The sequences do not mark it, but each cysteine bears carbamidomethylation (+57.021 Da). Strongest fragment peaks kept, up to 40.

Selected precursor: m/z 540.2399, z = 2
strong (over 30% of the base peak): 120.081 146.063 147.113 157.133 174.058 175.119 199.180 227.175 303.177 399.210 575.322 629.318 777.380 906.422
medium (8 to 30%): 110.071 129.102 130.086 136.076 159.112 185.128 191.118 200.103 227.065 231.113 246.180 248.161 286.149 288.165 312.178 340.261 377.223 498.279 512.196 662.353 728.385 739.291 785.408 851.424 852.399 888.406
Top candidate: [Acetyl]-MEDSPTMVK
Assignment confidence: almost certain
PTMs: acetylation on the N-terminus
Molecular formula: C44H74N10O17S2
Theoretical neutral mass: 1078.4675 Da
Mass error: -2.1 ppm
Matched intensity: 35%
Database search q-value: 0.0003
Protein's organism: Mus musculus
Order taken from the database: P5-T6
What each peak is:
147.113: y(1)
246.180: y(2)
377.223: y(3)
575.322: y(5)
288.165: y(5)^2
662.353: y(6)
777.380: y(7)
906.422: y(8)
174.058: b(1)
129.102: y(1)-H2O
130.086: y(1)-NH3
888.406: y(8)-H2O
146.063: a(1)

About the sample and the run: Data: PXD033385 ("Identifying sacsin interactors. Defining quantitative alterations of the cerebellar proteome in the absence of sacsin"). Species listed for the study: Homo sapiens and Mus musculus. Conditions of this sample: strain: C57BL/6; material: cerebellum; genotype: wild type; extract: whole tissue lysate (8 M urea); method: Orbitrap Exploris 480. Protein digestion was performed with trypsin. Fragmented by HCD.